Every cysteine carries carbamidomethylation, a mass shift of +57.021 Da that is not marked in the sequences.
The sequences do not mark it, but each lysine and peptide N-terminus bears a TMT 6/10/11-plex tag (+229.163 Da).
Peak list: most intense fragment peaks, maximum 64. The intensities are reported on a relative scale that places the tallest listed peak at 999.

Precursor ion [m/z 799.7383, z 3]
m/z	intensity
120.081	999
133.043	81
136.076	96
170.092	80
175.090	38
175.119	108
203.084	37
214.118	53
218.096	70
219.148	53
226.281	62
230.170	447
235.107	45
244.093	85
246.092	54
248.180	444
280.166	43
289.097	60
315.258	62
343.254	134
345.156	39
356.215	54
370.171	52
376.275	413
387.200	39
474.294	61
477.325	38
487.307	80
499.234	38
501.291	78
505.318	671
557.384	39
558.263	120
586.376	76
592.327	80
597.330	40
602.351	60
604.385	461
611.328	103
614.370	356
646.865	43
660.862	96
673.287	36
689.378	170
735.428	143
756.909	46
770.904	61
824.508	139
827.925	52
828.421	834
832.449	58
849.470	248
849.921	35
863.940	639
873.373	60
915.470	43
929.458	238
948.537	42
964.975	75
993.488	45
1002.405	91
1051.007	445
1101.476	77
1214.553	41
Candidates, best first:
- DVGLPLCQALVEAEDGNPDR (90%)
Modifications: only the fixed ones
Theoretical neutral mass: 2396.1845 Da
Precursor mass error: +3.6 ppm
Matched intensity: 19%
Backbone bonds with an ion: 11 of 19
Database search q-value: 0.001
Protein: Tetratricopeptide repeat protein 38 (TTC38, Q5R3I4)
Ions assigned: 133.043: C(cam) immonium, 175.119: y1, 230.170: intact tag, 370.171: y3-NH3, 387.200: y3, 501.291: b3, 558.263: y5, 586.376: a4, 614.370: b4, 673.287: y6, 824.508: b6, 873.373: y8, 1002.405: y9, 1101.476: y10, 1214.553: y11

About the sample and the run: Sample species: Homo sapiens. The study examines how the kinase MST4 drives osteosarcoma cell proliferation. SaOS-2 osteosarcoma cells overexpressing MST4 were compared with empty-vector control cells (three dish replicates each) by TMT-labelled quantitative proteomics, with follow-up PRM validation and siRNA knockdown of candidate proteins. Experimental condition: strain: SaOS-2; material: osteosarcoma cells; tmt mix: MST4 overexpression and empty vector control, three replicates each. The proteins underwent trypsin digestion. Note that the data were acquired on Orbitrap Fusion with HCD fragmentation.